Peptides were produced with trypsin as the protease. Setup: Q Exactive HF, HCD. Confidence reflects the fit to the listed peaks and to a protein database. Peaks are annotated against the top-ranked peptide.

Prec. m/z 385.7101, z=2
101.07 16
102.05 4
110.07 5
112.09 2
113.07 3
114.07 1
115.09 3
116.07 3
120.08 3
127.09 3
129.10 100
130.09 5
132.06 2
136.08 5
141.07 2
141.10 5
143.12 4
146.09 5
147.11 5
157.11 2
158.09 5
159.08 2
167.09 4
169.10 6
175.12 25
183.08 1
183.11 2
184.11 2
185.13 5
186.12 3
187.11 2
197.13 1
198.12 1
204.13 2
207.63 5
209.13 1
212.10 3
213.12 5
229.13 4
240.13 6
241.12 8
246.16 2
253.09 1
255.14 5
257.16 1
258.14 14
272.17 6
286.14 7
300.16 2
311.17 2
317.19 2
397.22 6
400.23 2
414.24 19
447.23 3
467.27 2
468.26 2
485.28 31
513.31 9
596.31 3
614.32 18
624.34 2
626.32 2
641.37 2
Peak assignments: 175.12 y1, 246.16 y2, 317.19 y3, 414.24 y4, 207.63 y4^2, 485.28 y5, 614.32 y6, 286.14 b2, 157.11 y1-H2O, 158.09 y1-NH3, 229.13 y2-NH3, 300.16 y3-NH3, 397.22 y4-NH3, 468.26 y5-NH3, 129.10 a1, 258.14 a2, 141.10 AP-CO internal, 169.10 AP internal, 240.13 APA internal, 311.17 APAA internal, 102.05 imm(E), 112.09 imm(R-NH3)
Peptide matches:
* (cam)-VEAPAAR (85%)
Mods: carbamidomethylation on the N-terminus
Formula: C32H55N11O11
Calculated monoisotopic mass: 769.4083 Da
Precursor error: -3.4 ppm
Share of listed intensity explained: 65%
Backbone bonds with an ion: 6 of 6
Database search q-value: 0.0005
Neutral mass: 769.406 Da
Stretches of unproven order: none